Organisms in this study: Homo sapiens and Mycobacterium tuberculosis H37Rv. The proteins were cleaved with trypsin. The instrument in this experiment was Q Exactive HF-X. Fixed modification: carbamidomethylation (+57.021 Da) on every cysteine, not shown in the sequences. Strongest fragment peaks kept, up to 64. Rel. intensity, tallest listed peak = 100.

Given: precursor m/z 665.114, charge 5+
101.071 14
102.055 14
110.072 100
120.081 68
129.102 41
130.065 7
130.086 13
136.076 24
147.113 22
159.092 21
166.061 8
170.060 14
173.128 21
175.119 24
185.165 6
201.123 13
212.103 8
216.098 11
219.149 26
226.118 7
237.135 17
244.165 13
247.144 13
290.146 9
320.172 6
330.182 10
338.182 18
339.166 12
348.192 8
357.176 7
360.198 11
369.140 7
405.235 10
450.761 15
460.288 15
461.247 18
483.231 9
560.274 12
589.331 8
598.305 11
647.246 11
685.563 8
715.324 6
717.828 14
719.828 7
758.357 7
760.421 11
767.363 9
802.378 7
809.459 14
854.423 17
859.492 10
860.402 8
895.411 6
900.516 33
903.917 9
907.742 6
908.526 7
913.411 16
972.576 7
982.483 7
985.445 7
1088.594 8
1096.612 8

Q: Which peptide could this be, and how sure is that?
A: VFTVHPNLCFHYSWVAEDHQGAQHTANR
Reliability: 99%

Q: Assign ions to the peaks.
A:
  101.07 imm Q
  102.06 imm E
  110.07 imm H
  120.08 imm F
  136.08 imm Y
  159.09 imm W
  173.13 int TV-CO
  175.12 y1
  201.12 int TV
  212.10 int PN
  219.15 a2
  237.14 int VH
  247.14 b2
  320.17 int TVH-H2O
  330.18 b3-H2O
  338.18 int TVH
  348.19 b3
  360.20 y3
  461.25 y4
  483.23 y9-NH3++
  560.27 y10++
  598.31 y5
  717.83 y13++
  758.36 b12++
  767.36 y14++
  854.42 y8
  860.40 y15++
  895.41 y16-NH3++
  903.92 y16++
  913.41 y23+++
  982.48 y9
  985.45 y17++

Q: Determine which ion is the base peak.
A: At m/z 110.072: imm H, corresponding to the immonium ion of histidine.